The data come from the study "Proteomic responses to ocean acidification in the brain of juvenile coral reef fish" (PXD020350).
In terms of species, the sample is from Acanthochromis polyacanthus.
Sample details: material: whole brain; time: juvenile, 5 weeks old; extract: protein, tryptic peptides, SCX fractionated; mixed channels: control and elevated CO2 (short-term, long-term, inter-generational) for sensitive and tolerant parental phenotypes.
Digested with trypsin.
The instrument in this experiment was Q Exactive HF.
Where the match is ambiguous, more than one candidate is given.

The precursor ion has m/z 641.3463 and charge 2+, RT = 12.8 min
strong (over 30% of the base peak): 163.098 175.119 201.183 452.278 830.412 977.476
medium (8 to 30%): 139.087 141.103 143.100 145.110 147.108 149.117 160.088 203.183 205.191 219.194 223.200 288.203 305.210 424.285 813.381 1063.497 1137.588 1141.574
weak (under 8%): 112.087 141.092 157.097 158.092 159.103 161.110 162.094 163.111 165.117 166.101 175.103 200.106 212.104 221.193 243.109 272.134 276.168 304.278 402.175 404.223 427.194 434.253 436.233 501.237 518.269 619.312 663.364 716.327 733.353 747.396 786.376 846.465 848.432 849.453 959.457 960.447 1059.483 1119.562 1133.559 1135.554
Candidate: (itraq8)-FPNTNQTR (0.99)
Modifications: an iTRAQ 8-plex tag on the N-terminus | Precursor error: +0.0 ppm | Matched intensity: 35% | Bonds covered: 7 of 7 | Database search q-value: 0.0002
Peak annotations: 830.412 = y7, 452.278 = b1, 175.119 = y1, 424.285 = a1, 305.210 = tag ion, 813.381 = y7-17, 112.087 = Imm-R-17, 733.353 = y6, 716.327 = y6-17, 158.092 = y1-17, 747.396 = b4-17, 619.312 = y5, 427.194 = int(PNTN), 404.223 = y3, 518.269 = y4, 276.168 = y2, 663.364 = b3, 501.237 = y4-17